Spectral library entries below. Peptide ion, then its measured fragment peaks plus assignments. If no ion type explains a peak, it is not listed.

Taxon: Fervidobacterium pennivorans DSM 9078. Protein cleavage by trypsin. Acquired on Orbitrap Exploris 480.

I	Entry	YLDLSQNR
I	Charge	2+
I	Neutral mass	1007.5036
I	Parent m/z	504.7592
|m/e|norm. int.|Annotation|
|---:|---:|---:|
|136.076|1.000|imm Y|
|173.128|0.022|int LS-CO|
|175.119|0.114|y1|
|201.124|0.061|int LS|
|216.097|0.030|int SQ|
|229.118|0.037|int LD|
|249.160|0.489|a2|
|272.133|0.029|y2-NH3|
|277.155|0.067|b2|
|392.181|0.085|b3|
|417.222|0.032|y3|
|487.228|0.031|y4-NH3|
|617.337|0.252|y5|
|714.354|0.036|y6-H2O|
|715.337|0.036|y6-NH3|
|732.363|0.691|y6|
|845.448|0.159|y7|
Estimated confidence: 0.98

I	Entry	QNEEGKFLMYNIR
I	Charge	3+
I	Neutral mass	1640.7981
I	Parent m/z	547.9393
|m/e|norm. int.|Annotation|
|---:|---:|---:|
|120.081|1.000|imm F|
|136.075|0.145|imm Y|
|159.076|0.039|int EG-CO|
|175.119|0.119|y1|
|186.123|0.119|int GK|
|187.071|0.092|int EG|
|225.099|0.058|b2-H2O|
|226.081|0.058|b2-NH3|
|335.149|0.276|b6-NH3++|
|355.124|0.030|b3-NH3|
|402.246|0.114|y3|
|408.186|0.039|b7-H2O++|
|540.204|0.027|b5-H2O|
|565.309|0.354|y4|
|668.299|0.036|b6-H2O|
|696.348|0.409|y5|
|809.434|0.230|y6|
|816.358|0.056|b7-NH3|
|929.435|0.039|b8-NH3|
|956.500|0.156|y7|
Estimated confidence: 0.99

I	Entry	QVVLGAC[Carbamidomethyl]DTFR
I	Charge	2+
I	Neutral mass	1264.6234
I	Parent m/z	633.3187
|m/e|norm. int.|Annotation|
|---:|---:|---:|
|133.043|0.319|imm C(cam)|
|175.118|0.107|y1|
|200.139|0.623|a2|
|210.124|0.288|b2-H2O|
|228.134|0.374|b2|
|309.192|0.180|b3-H2O|
|310.176|0.118|b3-NH3|
|327.203|0.154|b3|
|423.232|0.156|y3|
|560.283|0.136|y10-H2O++|
|624.314|0.154|parent-H2O++|
|698.288|0.130|y5|
|769.329|0.151|y6|
|826.350|1.000|y7|
|939.424|0.662|y8|
|1038.488|0.696|y9|
Estimated confidence: 0.99